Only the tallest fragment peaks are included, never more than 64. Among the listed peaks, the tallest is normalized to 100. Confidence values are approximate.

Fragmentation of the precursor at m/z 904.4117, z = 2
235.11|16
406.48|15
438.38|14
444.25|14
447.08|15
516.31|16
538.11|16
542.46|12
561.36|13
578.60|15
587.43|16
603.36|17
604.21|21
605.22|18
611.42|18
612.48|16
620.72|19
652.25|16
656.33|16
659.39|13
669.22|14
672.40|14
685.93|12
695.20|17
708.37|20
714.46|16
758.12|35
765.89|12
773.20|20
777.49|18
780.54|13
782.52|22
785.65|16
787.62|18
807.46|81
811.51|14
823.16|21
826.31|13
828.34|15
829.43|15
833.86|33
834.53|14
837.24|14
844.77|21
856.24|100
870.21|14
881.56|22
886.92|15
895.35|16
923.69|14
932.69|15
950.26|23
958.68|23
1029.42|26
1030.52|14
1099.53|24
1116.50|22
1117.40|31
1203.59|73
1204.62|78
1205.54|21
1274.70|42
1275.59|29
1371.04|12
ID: SFADLASSNSGDFAFGSK
Assignment confidence: 0.90
Theoretical neutral mass: 1806.8061 Da
Bond coverage: 8 of 17
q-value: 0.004
Protein's organism: Homo sapiens
Measured neutral mass: 1806.809 Da
Cleavage: one end was not made by the enzyme
Ion assignments: b2 (235.11) | y4 (438.38) | b5-H2O (516.31) | b6-H2O (587.43) | y6 (656.33) | y16^2 (787.62) | y8 (828.34) | precursor-H2O^2 (895.35) | y10 (1029.42) | y10 M+1 (1030.52) | y11-NH3 (1099.53) | y11 (1116.50) | y12 (1203.59) | y13 (1274.70) | y13 M+1 (1275.59)

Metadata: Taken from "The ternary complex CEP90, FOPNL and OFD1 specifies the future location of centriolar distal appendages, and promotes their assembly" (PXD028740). The biological material was derived from Homo sapiens. The sample: strain: HEK293 Flp-In T-REx; material: centrosome-nucleus complexes; extract: streptavidin pull-down (BioID). For digestion, trypsin was used. Note that the data were acquired on Orbitrap Fusion with CID fragmentation. Low-resolution MS/MS; allow 0.5 m/z on fragment masses.